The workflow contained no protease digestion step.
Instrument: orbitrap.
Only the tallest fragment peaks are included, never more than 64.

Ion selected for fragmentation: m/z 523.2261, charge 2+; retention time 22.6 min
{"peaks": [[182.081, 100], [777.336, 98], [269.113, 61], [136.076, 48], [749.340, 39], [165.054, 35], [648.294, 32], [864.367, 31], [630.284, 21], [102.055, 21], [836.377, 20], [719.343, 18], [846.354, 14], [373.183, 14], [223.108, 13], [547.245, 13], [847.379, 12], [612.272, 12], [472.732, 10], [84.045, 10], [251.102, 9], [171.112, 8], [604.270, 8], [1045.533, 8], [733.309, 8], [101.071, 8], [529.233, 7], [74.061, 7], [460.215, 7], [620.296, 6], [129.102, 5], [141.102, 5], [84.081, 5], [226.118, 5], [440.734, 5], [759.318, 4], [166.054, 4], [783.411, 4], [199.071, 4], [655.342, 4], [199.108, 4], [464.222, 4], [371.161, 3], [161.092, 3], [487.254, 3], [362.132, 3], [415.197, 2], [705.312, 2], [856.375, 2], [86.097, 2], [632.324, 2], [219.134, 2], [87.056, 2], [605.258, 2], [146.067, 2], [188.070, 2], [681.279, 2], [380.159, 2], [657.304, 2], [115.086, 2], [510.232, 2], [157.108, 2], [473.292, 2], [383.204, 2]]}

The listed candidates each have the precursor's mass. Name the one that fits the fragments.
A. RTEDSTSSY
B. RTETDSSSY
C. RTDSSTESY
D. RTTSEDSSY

Candidate C: RTDSSTESY. The number of matched b and y ions is 4 for A, 4 for B, 8 for C and 4 for D.

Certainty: confident
Matched peaks:
m/z 74.06: T immonium
m/z 84.05: E-H2O immonium
m/z 102.06: E immonium
m/z 136.08: Y immonium
m/z 182.08: y1
m/z 251.10: y2-H2O
m/z 269.11: y2
m/z 373.18: b3
m/z 460.22: b4
m/z 529.23: b5-H2O
m/z 547.25: b5
m/z 620.30: a6
m/z 630.28: b6-H2O
m/z 648.29: b6
m/z 749.34: a7
m/z 777.34: b7
m/z 836.38: a8
m/z 846.35: b8-H2O
m/z 864.37: b8